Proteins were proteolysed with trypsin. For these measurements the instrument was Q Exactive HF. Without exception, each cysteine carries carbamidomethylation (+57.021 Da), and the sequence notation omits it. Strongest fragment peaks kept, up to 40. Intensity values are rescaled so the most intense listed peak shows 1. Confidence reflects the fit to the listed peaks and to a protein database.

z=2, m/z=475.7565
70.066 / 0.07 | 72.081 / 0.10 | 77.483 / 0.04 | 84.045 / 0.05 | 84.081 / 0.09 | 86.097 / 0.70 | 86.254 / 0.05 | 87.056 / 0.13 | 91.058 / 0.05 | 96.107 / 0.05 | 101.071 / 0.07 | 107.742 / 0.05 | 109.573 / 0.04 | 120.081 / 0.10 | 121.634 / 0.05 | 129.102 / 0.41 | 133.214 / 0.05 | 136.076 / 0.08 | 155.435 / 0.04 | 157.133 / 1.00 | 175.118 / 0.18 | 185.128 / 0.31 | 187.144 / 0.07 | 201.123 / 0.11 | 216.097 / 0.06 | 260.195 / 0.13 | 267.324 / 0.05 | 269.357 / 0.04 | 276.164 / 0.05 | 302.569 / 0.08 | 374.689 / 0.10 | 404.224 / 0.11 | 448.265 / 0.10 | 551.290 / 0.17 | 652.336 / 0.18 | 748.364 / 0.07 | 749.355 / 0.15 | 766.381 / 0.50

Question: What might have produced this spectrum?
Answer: ALNTFQTR, 99%

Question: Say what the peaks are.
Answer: 175.118 y1, 276.164 y2, 404.224 y3, 551.290 y4, 652.336 y5, 766.381 y6, 185.128 b2, 748.364 y6-H2O, 749.355 y6-NH3, 374.689 y6-H2O^2, 157.133 a2, 216.097 internal NT, 84.045 Q-NH3 immonium, 86.097 L/I immonium, 87.056 N immonium, 101.071 Q immonium, 120.081 F immonium

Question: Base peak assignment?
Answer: m/z: 157.133 | Ion: a2 | Description: the first 2 residues (AL), charge 1+, minus CO